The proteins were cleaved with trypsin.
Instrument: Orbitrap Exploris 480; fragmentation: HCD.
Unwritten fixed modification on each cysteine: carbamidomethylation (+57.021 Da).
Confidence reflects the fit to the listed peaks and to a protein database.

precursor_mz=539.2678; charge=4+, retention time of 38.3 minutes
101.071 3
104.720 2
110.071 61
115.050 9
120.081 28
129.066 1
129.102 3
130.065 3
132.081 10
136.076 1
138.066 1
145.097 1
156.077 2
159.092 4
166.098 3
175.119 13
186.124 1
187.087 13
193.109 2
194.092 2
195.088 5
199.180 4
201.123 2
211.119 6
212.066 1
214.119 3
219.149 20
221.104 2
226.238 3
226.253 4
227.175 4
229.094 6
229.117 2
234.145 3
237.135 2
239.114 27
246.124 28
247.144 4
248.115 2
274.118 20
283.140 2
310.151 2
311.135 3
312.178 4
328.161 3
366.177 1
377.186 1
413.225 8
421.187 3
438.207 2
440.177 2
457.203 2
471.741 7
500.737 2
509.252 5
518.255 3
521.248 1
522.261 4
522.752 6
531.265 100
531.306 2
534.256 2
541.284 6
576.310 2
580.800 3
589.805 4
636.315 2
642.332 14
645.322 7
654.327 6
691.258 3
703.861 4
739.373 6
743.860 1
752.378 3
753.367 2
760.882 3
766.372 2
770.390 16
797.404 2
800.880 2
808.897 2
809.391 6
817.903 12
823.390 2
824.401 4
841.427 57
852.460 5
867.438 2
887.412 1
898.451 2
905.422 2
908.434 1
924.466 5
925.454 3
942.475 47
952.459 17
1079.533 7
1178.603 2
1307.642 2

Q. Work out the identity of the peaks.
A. 175.119 = y1+ | 312.178 = y2+ | 413.225 = y3+ | 541.284 = y4+ | 642.332 = y5+ | 770.390 = y6+ | 841.427 = y7+ | 942.475 = y8+ | 471.741 = y8++ | 1079.533 = y9+ | 1178.603 = y10+ | 589.805 = y10++ | 1307.642 = y11+ | 654.327 = y11++ | 703.861 = y12++ | 760.882 = y13++ | 817.903 = y14++ | 867.438 = y15++ | 274.118 = b2+ | 421.187 = b3+ | 752.378 = y6-H2O+ | 753.367 = y6-NH3+ | 377.186 = y6-NH3++ | 824.401 = y7-NH3+ | 924.466 = y8-H2O+ | 925.454 = y8-NH3+ | 531.265 = y9-H2O++ | 580.800 = y10-H2O++ | 645.322 = y11-H2O++ | 808.897 = y14-H2O++ | 809.391 = y14-NH3++ | 246.124 = a2+ | 186.124 = internal-VN-CO | 201.123 = internal-VE-CO | 211.119 = internal-HT-CO | 214.119 = internal-VN | 219.149 = internal-FV-CO | 221.104 = internal-HT-H2O | 229.094 = internal-NN | 229.117 = internal-VE | 237.135 = internal-VH | 239.114 = internal-HT | 247.144 = internal-FV | 310.151 = internal-HTA | 328.161 = internal-VNN | 366.177 = internal-EVH | 438.207 = internal-HTAQ | 457.203 = internal-NNVE | 101.071 = imm Q | 110.071 = imm H | 120.081 = imm F | 159.092 = imm W

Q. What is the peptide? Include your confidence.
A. SWFVNNVEVHTAQTQTHR (confident)

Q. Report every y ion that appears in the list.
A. y1, y2, y3, y4, y5, y6, y7, y8, y9, y10, y11, y12, y13, y14 and y15.